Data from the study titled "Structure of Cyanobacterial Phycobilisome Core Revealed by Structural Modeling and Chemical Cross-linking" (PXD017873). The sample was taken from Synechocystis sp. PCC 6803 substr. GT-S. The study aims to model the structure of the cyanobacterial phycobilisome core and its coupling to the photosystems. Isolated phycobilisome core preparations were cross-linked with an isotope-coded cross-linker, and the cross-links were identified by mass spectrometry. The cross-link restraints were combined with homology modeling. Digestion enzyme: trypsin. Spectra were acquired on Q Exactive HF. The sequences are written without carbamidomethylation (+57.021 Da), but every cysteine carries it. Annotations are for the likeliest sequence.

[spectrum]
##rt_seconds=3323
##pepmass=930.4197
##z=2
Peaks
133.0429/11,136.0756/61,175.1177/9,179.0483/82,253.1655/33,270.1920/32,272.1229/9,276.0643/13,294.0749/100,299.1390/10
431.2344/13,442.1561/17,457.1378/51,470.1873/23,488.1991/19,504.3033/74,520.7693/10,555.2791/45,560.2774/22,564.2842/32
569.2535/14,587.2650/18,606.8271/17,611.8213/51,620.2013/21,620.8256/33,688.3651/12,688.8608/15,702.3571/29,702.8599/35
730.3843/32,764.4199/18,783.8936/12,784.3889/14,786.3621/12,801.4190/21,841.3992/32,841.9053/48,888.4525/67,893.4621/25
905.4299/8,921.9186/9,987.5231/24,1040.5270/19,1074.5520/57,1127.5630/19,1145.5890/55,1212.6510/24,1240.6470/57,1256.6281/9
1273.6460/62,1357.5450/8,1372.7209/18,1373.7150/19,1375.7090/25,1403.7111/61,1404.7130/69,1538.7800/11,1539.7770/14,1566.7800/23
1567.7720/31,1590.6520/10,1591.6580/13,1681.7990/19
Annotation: y1 +C at 179.0483 | y2 +D at 294.0749 | y3 +Y at 457.1378 | y4 +Y at 620.2013 | y12 at 1590.6520 | b2 +LR at 270.1920 | b4 +PH at 504.3033 | b6 +PY at 764.4199 | b7 +E at 893.4621 | b8 +F at 1040.5270 | b8++ at 520.7693 | b9 +S at 1127.5630 | b9++ at 564.2842 | b10 +L at 1240.6470 | b10++ at 620.8256 | b11 +Y at 1403.7111 | b11++ at 702.3571 | b12 +Y at 1566.7800 | b12++ at 783.8936 | b13 +D at 1681.7990 | b13++ at 841.3992 | y2-H2O at 276.0643 | b2-NH3 at 253.1655 | b9-H2O++ at 555.2791 | b10-H2O++ at 611.8213 | a10 at 1212.6510 | a11 at 1375.7090 | a12 at 1538.7800 | precursor-NH3++ at 921.9186 | imm C(cam) at 133.0429 | imm Y at 136.0756 | b11++ isotope at 702.8599 | b12++ isotope at 784.3889 | b13++ isotope at 841.9053 | b11 isotope at 1404.7130 | a12 isotope at 1539.7770 | b12 isotope at 1567.7720 | y12 isotope at 1591.6580
Peptide candidates: {"LRPHPYEFSLYYDC": "90%"}
Mods: only the fixed ones
Chemical formula: C87H118N20O24S
Error: -5.4 ppm
Protein: Glutamine synthetase (glnA, P77961)
Protein positions: 460-473
Neutral mass: 1858.825 Da
Order taken from the database: L1-R2, P3-H4, P5-Y6
Further peaks fit a co-eluting peptide: GDVSEVQASVSAGIEAANR (2+, m/z 930.46): y1 at 175.1177 | b3 at 272.1229 | y4 at 431.2344 | b5 at 488.1991 | y5 at 560.2774 | b6 at 587.2650 | y7 at 730.3843 | b8 at 786.3621 | y8 at 801.4190 | y9 at 888.4525 | y10 at 987.5231 | y11 at 1074.5520 | y12 at 1145.5890 | y13 at 1273.6460 | y14 at 1372.7209